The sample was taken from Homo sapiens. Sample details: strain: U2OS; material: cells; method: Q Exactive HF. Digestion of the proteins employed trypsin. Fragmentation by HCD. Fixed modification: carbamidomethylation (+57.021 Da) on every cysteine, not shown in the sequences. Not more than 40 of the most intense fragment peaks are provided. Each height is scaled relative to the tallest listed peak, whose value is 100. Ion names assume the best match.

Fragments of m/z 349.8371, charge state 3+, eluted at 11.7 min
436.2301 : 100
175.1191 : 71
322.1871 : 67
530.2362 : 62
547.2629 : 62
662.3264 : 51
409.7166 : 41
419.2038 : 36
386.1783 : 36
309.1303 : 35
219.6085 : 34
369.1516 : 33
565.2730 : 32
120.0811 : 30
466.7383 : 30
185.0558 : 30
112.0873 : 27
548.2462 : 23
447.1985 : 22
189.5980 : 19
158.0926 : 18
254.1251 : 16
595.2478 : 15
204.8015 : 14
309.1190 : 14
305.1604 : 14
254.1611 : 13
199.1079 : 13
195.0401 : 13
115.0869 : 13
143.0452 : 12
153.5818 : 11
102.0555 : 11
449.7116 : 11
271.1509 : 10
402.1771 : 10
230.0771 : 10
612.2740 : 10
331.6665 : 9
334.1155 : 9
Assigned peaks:
mz,ion
175.1191,y1
322.1871,y2
436.2301,y3
565.2730,y4
662.3264,y5
331.6665,y5^2+
409.7166,y6^2+
466.7383,y7^2+
230.0771,b2
386.1783,b3
612.2740,b5
158.0926,y1-NH3
305.1604,y2-NH3
419.2038,y3-NH3
547.2629,y4-H2O
548.2462,y4-NH3
369.1516,b3-NH3
595.2478,b5-NH3
254.1611,RP internal
271.1509,NR internal
102.0555,imm. E
112.0873,imm. R-NH3
120.0811,imm. F
First choice: DNRPENFR (confidence 99%)
PTMs: none
Matched intensity: 69%
From protein: Zinc finger protein with KRAB and SCAN domains 8 (ZKSCAN8, Q15776)
Location: 246-253
Species: Homo sapiens
Order not shown by the fragments: none